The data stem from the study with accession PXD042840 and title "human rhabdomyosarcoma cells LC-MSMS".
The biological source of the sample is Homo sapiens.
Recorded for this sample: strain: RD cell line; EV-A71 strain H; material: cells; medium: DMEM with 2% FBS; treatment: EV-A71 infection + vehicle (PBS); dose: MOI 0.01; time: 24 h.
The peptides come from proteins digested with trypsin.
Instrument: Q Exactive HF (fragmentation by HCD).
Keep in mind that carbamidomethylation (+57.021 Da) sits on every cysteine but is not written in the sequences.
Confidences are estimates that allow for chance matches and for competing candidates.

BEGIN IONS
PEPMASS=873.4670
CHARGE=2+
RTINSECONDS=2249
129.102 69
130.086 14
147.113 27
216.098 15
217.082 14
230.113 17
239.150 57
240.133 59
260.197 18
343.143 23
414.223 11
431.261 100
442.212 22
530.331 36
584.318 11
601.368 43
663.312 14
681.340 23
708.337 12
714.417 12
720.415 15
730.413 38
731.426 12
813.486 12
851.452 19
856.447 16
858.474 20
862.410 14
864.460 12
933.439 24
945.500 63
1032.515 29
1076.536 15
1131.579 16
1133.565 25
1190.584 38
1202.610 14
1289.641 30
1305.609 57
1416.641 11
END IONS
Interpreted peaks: [(147.113, "y1"), (663.312, "y5"), (862.410, "y7"), (933.439, "y8"), (1032.515, "y9"), (1131.579, "y10"), (1202.610, "y11"), (1289.641, "y12"), (714.417, "b7"), (813.486, "b8"), (129.102, "y1-H2O"), (130.086, "y1-NH3"), (864.460, "prec-H2O 2+")]
Proposed sequence: KTNLSAVVAAQSNWEK (confidence 99%)
PTMs: none
Calculated mass: 1744.9108 Da
Explained intensity: 27%
From protein: Signal recognition particle subunit SRP72 (SRP72, O76094)
Location: 148-163
Organism: Homo sapiens
Observed mass: 1744.919 Da